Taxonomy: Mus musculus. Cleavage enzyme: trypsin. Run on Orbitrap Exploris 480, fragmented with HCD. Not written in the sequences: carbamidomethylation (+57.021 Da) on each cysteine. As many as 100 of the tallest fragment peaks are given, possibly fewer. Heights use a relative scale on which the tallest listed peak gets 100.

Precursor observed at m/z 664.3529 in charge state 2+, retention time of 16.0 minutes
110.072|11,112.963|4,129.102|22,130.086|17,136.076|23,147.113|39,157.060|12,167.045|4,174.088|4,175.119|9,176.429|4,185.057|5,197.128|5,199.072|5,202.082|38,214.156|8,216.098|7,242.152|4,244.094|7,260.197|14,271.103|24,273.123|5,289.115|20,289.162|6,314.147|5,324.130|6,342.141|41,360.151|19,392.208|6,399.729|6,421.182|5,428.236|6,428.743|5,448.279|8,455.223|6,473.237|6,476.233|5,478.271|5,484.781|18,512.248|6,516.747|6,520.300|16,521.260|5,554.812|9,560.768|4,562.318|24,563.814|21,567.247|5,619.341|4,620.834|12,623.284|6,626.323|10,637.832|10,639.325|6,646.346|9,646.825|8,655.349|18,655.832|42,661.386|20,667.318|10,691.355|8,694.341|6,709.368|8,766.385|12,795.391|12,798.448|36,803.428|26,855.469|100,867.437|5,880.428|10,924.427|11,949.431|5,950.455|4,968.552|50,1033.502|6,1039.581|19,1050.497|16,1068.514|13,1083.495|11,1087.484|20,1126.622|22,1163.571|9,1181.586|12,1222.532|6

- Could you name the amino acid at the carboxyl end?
  Lysine [K].

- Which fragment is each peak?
  855.469 (y8), 968.552 (y9), 655.832 (p-NH3²⁺), 342.141 (b4-H2O), 147.113 (y1), 202.082 (b2), 798.448 (y7), 562.318 (y5), 271.103 (b3-H2O), 129.102 (y1-H2O), 1126.622 (y11), 563.814 (y11²⁺), 661.386 (y6), 289.115 (b3), 1039.581 (y10), 360.151 (b4), 655.349 (p-H2O²⁺), 484.781 (y9²⁺), 130.086 (y1-NH3), 520.300 (y10²⁺), 1050.497 (b11-H2O), 260.197 (y2), 1068.514 (b11), 620.834 (y12²⁺), 766.385 (b8), 1181.586 (b12), 110.072 (H immonium), 667.318 (b7), 880.428 (b9), 554.812 (y11-H2O²⁺), 1163.571 (b12-H2O), 448.279 (y4), 399.729 (y7²⁺), 428.236 (y8²⁺), 455.223 (b5-H2O), 473.237 (b5), 512.248 (b6-H2O), 639.325 (a7), 185.057 (b2-NH3), 242.152 (int. ALG), 174.088 (a2)

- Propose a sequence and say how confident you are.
  SNSALGHVNSTIK
Assignment confidence: 0.99

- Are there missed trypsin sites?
  Missed sites: 0.